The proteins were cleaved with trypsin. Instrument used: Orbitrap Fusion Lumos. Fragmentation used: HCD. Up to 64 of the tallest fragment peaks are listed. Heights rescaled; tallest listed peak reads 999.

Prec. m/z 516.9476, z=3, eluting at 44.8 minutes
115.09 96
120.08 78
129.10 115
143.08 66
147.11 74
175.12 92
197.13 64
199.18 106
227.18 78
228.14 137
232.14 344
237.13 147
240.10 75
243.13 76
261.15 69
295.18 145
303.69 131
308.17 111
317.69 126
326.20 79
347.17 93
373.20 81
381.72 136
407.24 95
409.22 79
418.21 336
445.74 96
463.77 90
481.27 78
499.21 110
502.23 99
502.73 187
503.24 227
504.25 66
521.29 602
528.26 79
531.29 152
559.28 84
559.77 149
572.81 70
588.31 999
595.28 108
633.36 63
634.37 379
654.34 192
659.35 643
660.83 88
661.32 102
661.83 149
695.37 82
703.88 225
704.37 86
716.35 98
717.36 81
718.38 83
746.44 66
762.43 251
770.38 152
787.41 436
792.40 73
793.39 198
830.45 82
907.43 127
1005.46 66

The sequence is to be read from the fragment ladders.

The uncharged mass of the precursor at m/z 516.9476 (3+) is 1547.821 Da.

Stepping through the y ions from the C-terminus, beginning from water plus a proton (19.018):
y1 175.12: +156.10 = R
y2 232.14: +57.02 = G
y3 347.17: +115.03 = D
y4 418.21: +71.04 = A
y5 531.29: +113.08 = L/I
y6 588.31: +57.02 = G
y7 659.35: +71.04 = A
y8 787.41: +128.06 = Q
Last y ion to whole peptide (MH+): 761.42 = residues not identified by this step

b ladder, read from the N-terminal end, beginning with a proton (1.007):
b2 237.13: +236.12 = a gap (could be H + V, in either order)
b3 308.17: +71.04 = A
b4 407.24: +99.07 = V
b5 521.29: +114.05 = N
b6 634.37: +113.08 = L/I
b7 762.43: +128.06 = Q

Together the steps give [gap 236.12]AVNLQQAGLADGR, with each open stretch written as its mass. Leu and Ile weigh the same, so both are written L.

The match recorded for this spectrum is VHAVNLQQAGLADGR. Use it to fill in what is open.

VH weighs 236.127, for the gap of 236.12.
The peptide's calculated mass is 1547.817 Da.

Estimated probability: 99%
Identified fragments: y6 (588.31) | y7 (659.35) | b5 (521.29) | y8 (787.41) | b6 (634.37) | y2 (232.14) | y4 (418.21) | b7 (762.43) | y5 (531.29) | y8-NH3 (770.38) | b2 (237.13) | int. NL (228.14) | b7^2 (381.72) | b6^2 (317.69) | b3 (308.17) | b8^2 (445.74) | b4 (407.24) | y3 (347.17) | y1 (175.12) | b7-NH3^2 (373.20) | b9^2 (481.27) | b5^2 (261.15)